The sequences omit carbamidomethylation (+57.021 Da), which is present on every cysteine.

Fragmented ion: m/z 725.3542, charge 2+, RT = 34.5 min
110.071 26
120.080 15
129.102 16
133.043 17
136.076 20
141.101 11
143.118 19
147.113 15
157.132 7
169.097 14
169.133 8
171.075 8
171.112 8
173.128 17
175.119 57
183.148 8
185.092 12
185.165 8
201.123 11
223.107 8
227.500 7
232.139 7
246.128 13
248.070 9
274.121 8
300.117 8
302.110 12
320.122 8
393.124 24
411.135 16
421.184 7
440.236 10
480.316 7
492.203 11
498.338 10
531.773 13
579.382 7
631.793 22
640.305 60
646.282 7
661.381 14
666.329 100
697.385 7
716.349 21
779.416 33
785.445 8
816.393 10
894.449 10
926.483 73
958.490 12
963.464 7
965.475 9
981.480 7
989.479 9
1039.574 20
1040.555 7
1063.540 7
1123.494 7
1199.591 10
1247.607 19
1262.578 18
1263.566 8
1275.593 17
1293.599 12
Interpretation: YSCIFLPEHAGR (confidence 99%)
Modifications: only the fixed ones; Elemental formula: C65H96N18O18S; Error: +4.7 ppm; Share of listed intensity explained: 50%; Bonds covered: 8 of 11; Protein: Basigin (BSG, A0AAA9SSZ2); Protein positions: 134-145; Precursor neutral mass: 1448.694 Da; Residues whose order the peaks leave open: Y1-S2, P7-E8, H9-A10
Fragment matches: immonium H at 110.071 | immonium F at 120.080 | immonium C(cam) at 133.043 | immonium Y at 136.076 | y1 at 175.119 | a2 at 223.107 | y2 at 232.139 | internal-CI-CO at 246.128 | internal-SC at 248.070 | internal-CI at 274.121 | b3-H2O at 393.124 | b3 at 411.135 | y4 at 440.236 | y6 at 666.329 | parent-H2O^2 at 716.349 | y7 at 779.416 | y8 at 926.483 | y9 at 1039.574 | y10 at 1199.591 | b11 at 1275.593

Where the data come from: Taxon: Bos taurus. The study follows how the rumen epithelium of dairy calves changes in protein make-up from birth to after weaning. Male Holstein calves were sampled at day 0, 30, 60 and 90 of age, five per age. Their rumen epithelium was profiled by label-free shotgun proteomics. Sample details: strain: Holstein; material: rumen epithelium. Digestion enzyme: trypsin. Acquired on Q Exactive HF with HCD.